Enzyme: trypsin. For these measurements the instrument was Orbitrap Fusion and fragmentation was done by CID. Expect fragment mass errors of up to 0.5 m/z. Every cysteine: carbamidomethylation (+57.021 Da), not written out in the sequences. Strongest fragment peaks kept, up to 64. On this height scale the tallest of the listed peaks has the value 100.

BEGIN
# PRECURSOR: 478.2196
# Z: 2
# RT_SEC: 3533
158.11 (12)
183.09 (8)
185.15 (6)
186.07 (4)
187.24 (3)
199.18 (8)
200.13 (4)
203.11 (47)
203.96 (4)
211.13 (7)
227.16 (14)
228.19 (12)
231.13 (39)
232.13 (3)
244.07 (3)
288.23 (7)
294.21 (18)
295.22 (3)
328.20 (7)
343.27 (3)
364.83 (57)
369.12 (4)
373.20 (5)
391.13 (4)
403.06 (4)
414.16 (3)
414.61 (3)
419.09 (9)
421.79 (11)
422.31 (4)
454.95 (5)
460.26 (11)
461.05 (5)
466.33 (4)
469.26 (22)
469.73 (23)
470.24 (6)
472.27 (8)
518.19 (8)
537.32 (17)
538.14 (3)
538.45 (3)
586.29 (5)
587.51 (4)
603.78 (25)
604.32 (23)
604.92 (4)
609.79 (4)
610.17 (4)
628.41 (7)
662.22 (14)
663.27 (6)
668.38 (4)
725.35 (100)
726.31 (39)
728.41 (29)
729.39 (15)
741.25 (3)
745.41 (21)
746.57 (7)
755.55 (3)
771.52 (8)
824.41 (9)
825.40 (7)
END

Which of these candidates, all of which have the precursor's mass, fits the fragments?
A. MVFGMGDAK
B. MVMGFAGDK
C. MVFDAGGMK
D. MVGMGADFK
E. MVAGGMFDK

Choice D, MVGMGADFK.

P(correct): 99%
Peak assignments: 294.21 (y2) | 537.32 (y5) | 668.38 (y6) | 725.35 (y7) | 824.41 (y8) | 231.13 (b2) | 288.23 (b3) | 419.09 (b4) | 662.22 (b7) | 203.11 (a2) | 469.26 (p-H2O 2+) | 538.14 (y5 M+1) | 663.27 (b7 M+1) | 726.31 (y7 M+1)